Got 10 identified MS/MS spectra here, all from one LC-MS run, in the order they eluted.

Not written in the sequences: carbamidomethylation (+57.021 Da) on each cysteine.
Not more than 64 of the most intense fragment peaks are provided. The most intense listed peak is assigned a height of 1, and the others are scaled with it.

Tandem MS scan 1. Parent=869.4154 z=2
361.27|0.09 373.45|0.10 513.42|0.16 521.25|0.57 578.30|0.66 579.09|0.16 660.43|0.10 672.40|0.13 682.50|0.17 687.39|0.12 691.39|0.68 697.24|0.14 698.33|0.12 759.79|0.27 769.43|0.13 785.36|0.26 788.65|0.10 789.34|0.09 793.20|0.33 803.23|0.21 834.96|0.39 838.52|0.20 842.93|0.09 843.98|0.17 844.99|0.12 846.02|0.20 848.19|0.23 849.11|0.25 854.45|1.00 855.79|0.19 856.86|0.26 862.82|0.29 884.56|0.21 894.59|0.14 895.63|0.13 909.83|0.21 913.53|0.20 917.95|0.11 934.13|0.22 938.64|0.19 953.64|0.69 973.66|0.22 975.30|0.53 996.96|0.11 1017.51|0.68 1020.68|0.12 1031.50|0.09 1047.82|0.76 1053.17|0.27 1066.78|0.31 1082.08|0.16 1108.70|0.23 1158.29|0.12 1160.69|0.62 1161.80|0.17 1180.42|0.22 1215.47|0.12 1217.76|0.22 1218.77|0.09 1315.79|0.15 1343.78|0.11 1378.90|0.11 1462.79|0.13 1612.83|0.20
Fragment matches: 361.27 y3, 521.25 y4, 578.30 y5, 691.39 y6, 854.45 y7, 953.64 y8, 1066.78 y9, 672.40 b6, 785.36 b7, 884.56 b8, 1160.69 b10, 1217.76 b11, 1462.79 y13-H2O, 1161.80 b10 iso1, 1218.77 b11 iso1
Proposed peptides:
1. WADADIIVYIGCGER - firm
Molecular formula: C77H116N20O24S
Mass error: -1.7 ppm
Intensity explained: 37%
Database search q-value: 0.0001

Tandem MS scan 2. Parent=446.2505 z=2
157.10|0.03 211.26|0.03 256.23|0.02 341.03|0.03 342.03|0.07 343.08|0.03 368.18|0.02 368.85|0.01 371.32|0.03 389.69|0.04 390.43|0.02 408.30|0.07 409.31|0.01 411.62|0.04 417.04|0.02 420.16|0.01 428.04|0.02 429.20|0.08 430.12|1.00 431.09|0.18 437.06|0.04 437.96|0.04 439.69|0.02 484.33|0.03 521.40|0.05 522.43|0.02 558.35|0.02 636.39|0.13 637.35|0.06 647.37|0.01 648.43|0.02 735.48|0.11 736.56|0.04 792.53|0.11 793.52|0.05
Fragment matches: 408.30 y4, 521.40 y5, 636.39 y6, 735.48 y7, 368.18 y7 2+, 792.53 y8, 157.10 b2, 256.23 b3, 371.32 b4, 484.33 b5, 409.31 y4 iso1, 522.43 y5 iso1, 637.35 y6 iso1, 736.56 y7 iso1, 793.52 y8 iso1
Proposed peptides:
1. VGVDLGFGK - firm
Molecular formula: C41H66N10O12
Mass error: +0.3 ppm
Intensity explained: 31%
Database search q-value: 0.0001
Protein's organism: Eubacterium limosum

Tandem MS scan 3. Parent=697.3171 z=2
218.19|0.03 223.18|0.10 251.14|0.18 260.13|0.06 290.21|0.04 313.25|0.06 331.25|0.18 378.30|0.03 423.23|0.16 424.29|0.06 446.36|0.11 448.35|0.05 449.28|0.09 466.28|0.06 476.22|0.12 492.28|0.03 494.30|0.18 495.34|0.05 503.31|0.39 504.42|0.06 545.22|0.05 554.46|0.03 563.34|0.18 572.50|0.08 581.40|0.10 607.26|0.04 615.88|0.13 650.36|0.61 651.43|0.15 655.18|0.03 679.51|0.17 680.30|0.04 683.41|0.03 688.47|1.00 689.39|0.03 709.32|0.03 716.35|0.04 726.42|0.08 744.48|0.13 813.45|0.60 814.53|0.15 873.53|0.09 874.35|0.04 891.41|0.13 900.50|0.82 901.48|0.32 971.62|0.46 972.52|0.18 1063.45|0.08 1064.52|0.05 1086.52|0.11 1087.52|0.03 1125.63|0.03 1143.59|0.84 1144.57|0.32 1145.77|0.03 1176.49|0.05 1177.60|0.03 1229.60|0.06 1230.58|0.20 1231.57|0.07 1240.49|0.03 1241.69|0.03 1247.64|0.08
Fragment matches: 218.19 y2, 331.25 y3, 446.36 y4, 503.31 y5, 650.36 y6, 813.45 y7, 900.50 y8, 971.62 y9, 1086.52 y10, 1143.59 y11, 572.50 y11 2+, 1230.58 y12, 615.88 y12 2+, 251.14 b2, 423.23 b4, 494.30 b5, 581.40 b6, 744.48 b7, 891.41 b8, 1063.45 b10, 1176.49 b11, 1247.64 b12, 313.25 y3-H2O, 1125.63 y11-H2O, 290.21 b3-H2O, 476.22 b5-H2O, 726.42 b7-H2O, 873.53 b8-H2O, 1229.60 b12-H2O, 223.18 a2, 466.28 a5, 716.35 a7, 563.34 b6-H2O or y11-H2O 2+, 688.47 precursor-H2O 2+, 424.29 b4 iso1, 495.34 b5 iso1, 504.42 y5 iso1, 651.43 y6 iso1, 814.53 y7 iso1, 874.35 b8-H2O iso1, 901.48 y8 iso1, 972.52 y9 iso1, 1064.52 b10 iso1, 1087.52 y10 iso1, 1144.57 y11 iso1, 1177.60 b11 iso1, 1231.57 y12 iso1
Proposed peptides:
1. YSGDASYFGDLAK - firm
Molecular formula: C63H88N14O22
Mass error: -0.1 ppm
Intensity explained: 92%
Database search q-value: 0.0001
Protein's organism: Eubacterium limosum

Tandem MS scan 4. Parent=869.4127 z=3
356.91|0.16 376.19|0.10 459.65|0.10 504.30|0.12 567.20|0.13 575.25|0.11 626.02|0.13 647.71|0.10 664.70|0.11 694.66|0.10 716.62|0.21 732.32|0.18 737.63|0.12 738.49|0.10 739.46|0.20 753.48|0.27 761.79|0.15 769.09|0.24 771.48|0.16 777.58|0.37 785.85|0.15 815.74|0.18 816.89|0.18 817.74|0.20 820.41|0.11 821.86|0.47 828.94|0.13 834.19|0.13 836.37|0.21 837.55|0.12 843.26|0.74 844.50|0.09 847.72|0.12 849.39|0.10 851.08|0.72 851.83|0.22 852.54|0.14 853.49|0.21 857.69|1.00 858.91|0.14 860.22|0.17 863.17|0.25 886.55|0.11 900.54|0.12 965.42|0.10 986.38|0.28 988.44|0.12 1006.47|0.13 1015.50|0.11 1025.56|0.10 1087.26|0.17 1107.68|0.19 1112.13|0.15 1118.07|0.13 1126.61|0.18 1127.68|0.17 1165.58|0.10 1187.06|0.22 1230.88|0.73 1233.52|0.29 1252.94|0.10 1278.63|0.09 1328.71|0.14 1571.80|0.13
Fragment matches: 836.37 y8, 965.42 y9, 575.25 y11 2+, 1278.63 y12, 761.79 y14 2+, 817.74 y15 2+, 1328.71 b12, 785.85 b14 2+, 821.86 b15 2+, 1015.50 b19 2+, 1230.88 b23 2+, 853.49 b8-H2O, 1006.47 b19-H2O 2+, 1107.68 b21-H2O 2+, 837.55 y8 iso1
Proposed peptides:
1. ELIDSPSETINEEIAEGDSTTDIK - good
Molecular formula: C108H176N26O48
Mass error: +1.2 ppm
Intensity explained: 24%
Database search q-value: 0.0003
Protein's organism: Eubacterium limosum

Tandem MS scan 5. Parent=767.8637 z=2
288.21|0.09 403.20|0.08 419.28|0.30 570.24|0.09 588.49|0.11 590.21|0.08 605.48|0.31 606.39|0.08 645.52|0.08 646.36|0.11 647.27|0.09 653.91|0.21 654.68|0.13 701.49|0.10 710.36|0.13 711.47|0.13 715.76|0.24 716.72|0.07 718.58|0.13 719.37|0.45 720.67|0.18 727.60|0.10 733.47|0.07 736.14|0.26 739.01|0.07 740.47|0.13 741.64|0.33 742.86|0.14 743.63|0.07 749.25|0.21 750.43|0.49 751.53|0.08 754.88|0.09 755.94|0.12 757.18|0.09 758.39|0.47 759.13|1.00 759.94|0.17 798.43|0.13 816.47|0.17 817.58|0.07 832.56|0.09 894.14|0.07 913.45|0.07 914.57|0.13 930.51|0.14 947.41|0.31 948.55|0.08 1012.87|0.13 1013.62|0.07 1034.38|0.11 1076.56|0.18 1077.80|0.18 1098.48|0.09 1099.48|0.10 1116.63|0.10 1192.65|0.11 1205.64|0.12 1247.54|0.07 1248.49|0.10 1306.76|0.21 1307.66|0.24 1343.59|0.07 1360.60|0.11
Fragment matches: 288.21 y2, 419.28 y3, 605.48 y4, 719.37 y5, 832.56 y6, 947.41 y7, 1076.56 y8, 1205.64 y9, 1306.76 y10, 653.91 y10 2+, 718.58 y11 2+, 816.47 b7, 930.51 b8, 1116.63 b9, 1247.54 b10, 1360.60 b11, 701.49 y5-H2O, 570.24 b5-H2O, 798.43 b7-H2O, 913.45 b8-NH3, 1098.48 b9-H2O, 1099.48 b9-NH3, 1343.59 b11-NH3, 588.49 b5 or y4-NH3, 759.13 precursor-H2O 2+, 606.39 y4 iso1, 817.58 b7 iso1, 948.55 y7 iso1
Proposed peptides:
1. VETEEDLNWMIR - firm
Molecular formula: C66H103N17O23S
Mass error: -0.3 ppm
Intensity explained: 48%
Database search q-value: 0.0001

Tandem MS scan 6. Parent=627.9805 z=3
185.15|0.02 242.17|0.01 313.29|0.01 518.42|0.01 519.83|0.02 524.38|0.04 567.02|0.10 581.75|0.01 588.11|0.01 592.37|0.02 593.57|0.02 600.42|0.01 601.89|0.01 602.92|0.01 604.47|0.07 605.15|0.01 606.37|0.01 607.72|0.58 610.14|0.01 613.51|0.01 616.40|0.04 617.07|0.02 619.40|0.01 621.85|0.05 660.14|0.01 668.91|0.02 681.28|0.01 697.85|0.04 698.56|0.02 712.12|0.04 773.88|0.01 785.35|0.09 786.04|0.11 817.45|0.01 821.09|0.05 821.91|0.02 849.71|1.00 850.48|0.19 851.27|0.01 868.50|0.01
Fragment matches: 712.12 y13 2+, 785.35 y14 2+, 821.09 y15 2+, 849.71 y16 2+, 567.02 y16 3+
Proposed peptides:
1. ALGAFM(+15.99)DTVVDALKDGDK - good
Molecular formula: C81H132N20O29S
Mass error: +0.4 ppm
Intensity explained: 46%
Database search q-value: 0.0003
Protein's organism: Eubacterium limosum

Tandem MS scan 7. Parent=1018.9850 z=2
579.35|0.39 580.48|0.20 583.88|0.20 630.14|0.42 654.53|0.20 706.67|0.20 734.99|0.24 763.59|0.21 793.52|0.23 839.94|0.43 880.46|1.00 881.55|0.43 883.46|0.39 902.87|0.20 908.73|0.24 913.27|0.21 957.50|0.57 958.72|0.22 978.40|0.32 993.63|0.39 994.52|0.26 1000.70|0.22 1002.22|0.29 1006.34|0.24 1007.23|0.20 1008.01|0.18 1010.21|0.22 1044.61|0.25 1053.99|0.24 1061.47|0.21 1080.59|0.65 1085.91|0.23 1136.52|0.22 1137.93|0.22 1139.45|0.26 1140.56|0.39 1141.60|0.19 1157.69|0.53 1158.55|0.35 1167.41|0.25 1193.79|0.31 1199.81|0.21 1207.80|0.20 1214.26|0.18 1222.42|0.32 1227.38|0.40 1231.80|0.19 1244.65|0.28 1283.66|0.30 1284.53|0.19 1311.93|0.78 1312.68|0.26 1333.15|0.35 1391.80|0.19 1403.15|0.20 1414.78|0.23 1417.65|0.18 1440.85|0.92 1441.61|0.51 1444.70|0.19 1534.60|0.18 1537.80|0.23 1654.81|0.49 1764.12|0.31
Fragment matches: 793.52 y7, 880.46 y8, 993.63 y9, 1080.59 y10, 1440.85 y14, 1654.81 y16, 913.27 y18 2+, 654.53 b7, 957.50 b10, 1044.61 b11, 1157.69 b12, 1244.65 b13, 579.35 b6-H2O, 1444.70 b15-H2O, 1010.21 precursor-H2O 2+, 580.48 b6-H2O iso1, 881.55 y8 iso1, 994.52 y9 iso1, 1158.55 b12 iso1
Proposed peptides:
1. DPAVTIGDGMSISSMATEVR - firm
Molecular formula: C83H141N23O32S2
Mass error: +0.0 ppm
Intensity explained: 39%
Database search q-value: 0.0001
Protein's organism: Eubacterium limosum

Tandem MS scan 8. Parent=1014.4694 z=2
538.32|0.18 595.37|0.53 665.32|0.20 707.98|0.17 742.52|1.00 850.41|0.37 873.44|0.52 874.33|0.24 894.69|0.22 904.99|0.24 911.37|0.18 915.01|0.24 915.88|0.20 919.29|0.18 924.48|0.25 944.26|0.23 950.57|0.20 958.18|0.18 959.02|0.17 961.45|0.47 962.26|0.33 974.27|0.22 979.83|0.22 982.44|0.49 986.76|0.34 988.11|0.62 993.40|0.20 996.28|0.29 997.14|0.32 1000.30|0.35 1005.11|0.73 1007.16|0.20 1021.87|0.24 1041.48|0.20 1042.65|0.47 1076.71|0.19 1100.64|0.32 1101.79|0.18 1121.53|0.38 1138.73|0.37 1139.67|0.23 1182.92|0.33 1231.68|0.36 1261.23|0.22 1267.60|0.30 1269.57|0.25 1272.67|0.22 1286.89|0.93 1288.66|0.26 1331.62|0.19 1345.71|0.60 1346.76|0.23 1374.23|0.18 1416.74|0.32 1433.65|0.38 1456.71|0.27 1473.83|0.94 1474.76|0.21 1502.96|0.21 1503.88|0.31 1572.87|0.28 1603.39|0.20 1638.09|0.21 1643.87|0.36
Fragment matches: 595.37 y5, 742.52 y6, 873.44 y7, 986.76 y8, 1100.64 y9, 1231.68 y10, 1345.71 y11, 1473.83 y12, 1572.87 y13, 1643.87 y14, 915.01 y16 2+, 950.57 y17 2+, 1042.65 b11, 1286.89 b13, 1433.65 b14, 1638.09 b16, 1456.71 y12-NH3, 665.32 b8-H2O, 1269.57 b13-NH3, 538.32 y4 or b7-NH3, 874.33 y7 iso1, 1101.79 y9 iso1, 1346.76 y11 iso1, 1474.76 y12 iso1
Proposed peptides:
1. GAAGQAVQNMNLMFGFDEK - firm
Molecular formula: C87H134N24O28S2
Mass error: +0.1 ppm
Intensity explained: 46%
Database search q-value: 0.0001
Protein's organism: Eubacterium limosum

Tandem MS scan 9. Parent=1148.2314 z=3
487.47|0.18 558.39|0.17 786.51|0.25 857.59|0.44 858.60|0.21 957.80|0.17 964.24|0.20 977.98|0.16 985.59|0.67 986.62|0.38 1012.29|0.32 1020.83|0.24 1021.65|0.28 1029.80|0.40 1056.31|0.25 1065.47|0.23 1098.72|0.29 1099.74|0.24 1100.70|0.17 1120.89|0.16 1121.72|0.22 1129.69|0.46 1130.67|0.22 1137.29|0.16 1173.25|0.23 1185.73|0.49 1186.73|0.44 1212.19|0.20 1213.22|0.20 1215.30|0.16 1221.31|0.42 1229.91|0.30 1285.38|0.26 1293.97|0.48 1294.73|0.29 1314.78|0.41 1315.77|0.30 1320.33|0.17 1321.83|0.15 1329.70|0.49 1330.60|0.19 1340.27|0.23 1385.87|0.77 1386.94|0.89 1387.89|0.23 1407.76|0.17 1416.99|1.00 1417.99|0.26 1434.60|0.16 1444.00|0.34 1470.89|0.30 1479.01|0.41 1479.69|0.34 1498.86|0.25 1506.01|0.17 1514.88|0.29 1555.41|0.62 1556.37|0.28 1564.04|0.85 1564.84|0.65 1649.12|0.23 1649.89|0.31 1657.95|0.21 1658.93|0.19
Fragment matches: 487.47 y5, 558.39 y6, 786.51 y8, 857.59 y9, 985.59 y10, 1098.72 y11, 1185.73 y12, 1314.78 y13, 1385.87 y14, 1498.86 y15, 957.80 y19 2+, 1657.95 y31 2+, 1029.80 b18 2+, 1065.47 b19 2+, 1129.69 b20 2+, 1173.25 b21 2+, 1229.91 b22 2+, 1293.97 b23 2+, 1386.94 b25 2+, 1479.01 b27 2+, 1564.04 b29 2+, 1320.33 b24-H2O 2+, 1649.12 b31 2+ or y31-H2O 2+, 858.60 y9 iso1, 986.62 y10 iso1, 1099.74 y11 iso1, 1186.73 y12 iso1, 1315.77 y13 iso1
Proposed peptides:
1. KCEVTFSYNSQNAQEGTIAESIQADLAAVGIK - firm
Molecular formula: C147H236N40O53S
Mass error: +0.0 ppm
Intensity explained: 51%
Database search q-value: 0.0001

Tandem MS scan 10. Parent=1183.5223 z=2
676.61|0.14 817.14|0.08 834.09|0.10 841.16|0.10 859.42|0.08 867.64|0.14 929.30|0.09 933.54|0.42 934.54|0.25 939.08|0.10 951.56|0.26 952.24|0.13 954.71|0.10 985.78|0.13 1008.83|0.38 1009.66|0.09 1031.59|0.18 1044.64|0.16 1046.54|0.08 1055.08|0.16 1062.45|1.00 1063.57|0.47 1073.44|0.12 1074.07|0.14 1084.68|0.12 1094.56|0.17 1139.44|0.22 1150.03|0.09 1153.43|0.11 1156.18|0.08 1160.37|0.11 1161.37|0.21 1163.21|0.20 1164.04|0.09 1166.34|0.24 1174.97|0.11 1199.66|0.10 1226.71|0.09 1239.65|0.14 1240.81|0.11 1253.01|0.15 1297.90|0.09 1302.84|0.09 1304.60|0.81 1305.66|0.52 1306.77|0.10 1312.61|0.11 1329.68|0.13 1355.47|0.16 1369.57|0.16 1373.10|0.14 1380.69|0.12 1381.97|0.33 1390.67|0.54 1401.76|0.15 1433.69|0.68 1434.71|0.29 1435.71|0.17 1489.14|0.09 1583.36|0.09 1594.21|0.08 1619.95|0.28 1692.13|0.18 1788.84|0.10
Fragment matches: 1094.56 y9, 1304.60 y11, 1433.69 y12, 1619.95 y13, 933.54 b8, 1062.45 b9, 1401.76 b12, 1788.84 b15, 1044.64 b9-H2O, 934.54 b8 iso1, 1063.57 b9 iso1, 1305.66 y11 iso1, 1434.71 y12 iso1
Proposed peptides:
1. EVDFGQAWEPLEEEELLMDS - good
Molecular formula: C104H152N22O39S
Mass error: -0.3 ppm
Intensity explained: 42%
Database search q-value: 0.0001
Protein's organism: Eubacterium limosum

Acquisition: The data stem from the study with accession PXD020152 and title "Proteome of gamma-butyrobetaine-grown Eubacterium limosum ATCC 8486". Sampled organism(s): Eubacterium limosum. Experimental condition: strain: ATCC 8486; genome: CP019962.1; material: cells; treatment: gamma-butyrobetaine as growth substrate; dose: 50 mM; medium: defined anaerobic low salt medium. Protein cleavage by trypsin. The peptides were measured on Orbitrap Fusion. The fragment scans are low resolution (about ±0.5 m/z).